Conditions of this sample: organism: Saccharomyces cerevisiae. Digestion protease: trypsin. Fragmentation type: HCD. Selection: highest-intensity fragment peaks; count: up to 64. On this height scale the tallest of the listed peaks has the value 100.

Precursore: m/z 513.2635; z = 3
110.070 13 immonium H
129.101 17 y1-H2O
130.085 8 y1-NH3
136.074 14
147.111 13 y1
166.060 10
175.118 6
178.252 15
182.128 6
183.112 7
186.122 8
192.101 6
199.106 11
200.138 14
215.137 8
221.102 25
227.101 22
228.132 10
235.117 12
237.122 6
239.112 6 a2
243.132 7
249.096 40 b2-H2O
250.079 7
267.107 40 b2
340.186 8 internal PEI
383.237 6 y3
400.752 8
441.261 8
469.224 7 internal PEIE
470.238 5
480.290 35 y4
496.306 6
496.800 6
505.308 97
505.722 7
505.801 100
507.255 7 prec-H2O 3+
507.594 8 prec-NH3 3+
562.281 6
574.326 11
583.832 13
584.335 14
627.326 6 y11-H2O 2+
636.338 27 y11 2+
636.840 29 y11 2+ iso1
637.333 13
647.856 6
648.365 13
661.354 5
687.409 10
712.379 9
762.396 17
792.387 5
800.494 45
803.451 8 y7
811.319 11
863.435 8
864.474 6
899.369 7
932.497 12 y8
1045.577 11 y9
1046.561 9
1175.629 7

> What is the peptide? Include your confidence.
1. EHPEIESVHPHVK, 99%